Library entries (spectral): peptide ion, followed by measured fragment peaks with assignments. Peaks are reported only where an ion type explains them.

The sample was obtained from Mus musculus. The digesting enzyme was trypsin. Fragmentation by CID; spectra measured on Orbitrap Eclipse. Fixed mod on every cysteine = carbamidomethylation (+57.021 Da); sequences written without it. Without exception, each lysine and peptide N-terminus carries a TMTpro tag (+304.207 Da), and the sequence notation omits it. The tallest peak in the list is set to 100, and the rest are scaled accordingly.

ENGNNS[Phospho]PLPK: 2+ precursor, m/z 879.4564
1. 434.26:7 <b(1)>
2. 451.32:6 <y(1)>
3. 548.30:5 <b(2)>
4. 548.37:100 <y(2)>
5. 719.36:8 <b(4)>
6. 758.51:71 <y(4)>
7. 870.45:3 <p-H2O 2+>
8. 902.43:77 <b(6)-H3PO4>
9. 941.57:5 <y(6)-H3PO4>
10. 999.48:3 <b(7)-H3PO4>
11. 1112.56:40 <b(8)-H3PO4>
12. 1182.54:5 <a(8)>
13. 1193.51:6 <b(8)-NH3>
14. 1210.54:42 <b(8)>
15. 1226.68:5 <y(9)-H3PO4>
16. 1324.65:6 <y(9)>
Confidence: firm, 99%

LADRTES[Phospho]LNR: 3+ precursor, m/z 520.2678
1. 175.12:6 <y(1)>
2. 380.73:20 <b(4) 2+>
3. 402.25:17 <y(3)>
4. 418.30:18 <b(1)>
5. 429.23:100 <y(7)-H3PO4 2+>
6. 471.27:18 <y(4)-H3PO4>
7. 478.22:10 <y(7) 2+>
8. 495.78:27 <b(6) 2+>
9. 530.29:35 <b(7)-H3PO4 2+>
10. 569.24:6 <y(4)>
11. 586.83:29 <b(8)-H3PO4 2+>
12. 600.31:12 <y(5)-H3PO4>
13. 604.36:72 <b(3)>
14. 643.85:54 <b(9)-H3PO4 2+>
15. 692.84:11 <b(9) 2+>
16. 701.36:23 <y(6)-H3PO4>
Confidence: firm, 99%

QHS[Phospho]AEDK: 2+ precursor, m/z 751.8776
1. 305.21:17 <intact tag>
2. 405.28:9 <a(1)>
3. 433.27:66 <b(1)>
4. 451.32:100 <y(1)>
5. 542.34:13 <a(2)>
6. 566.35:28 <y(2)>
7. 570.33:39 <b(2)>
8. 639.35:38 <b(3)-H3PO4>
9. 766.43:33 <y(4)>
10. 835.45:54 <y(5)-H3PO4>
11. 839.43:19 <b(5)-H3PO4>
12. 937.41:12 <b(5)>
13. 954.46:87 <b(6)-H3PO4>
14. 1052.44:49 <b(6)>
15. 1070.48:13 <y(6)>
Confidence: firm, 99%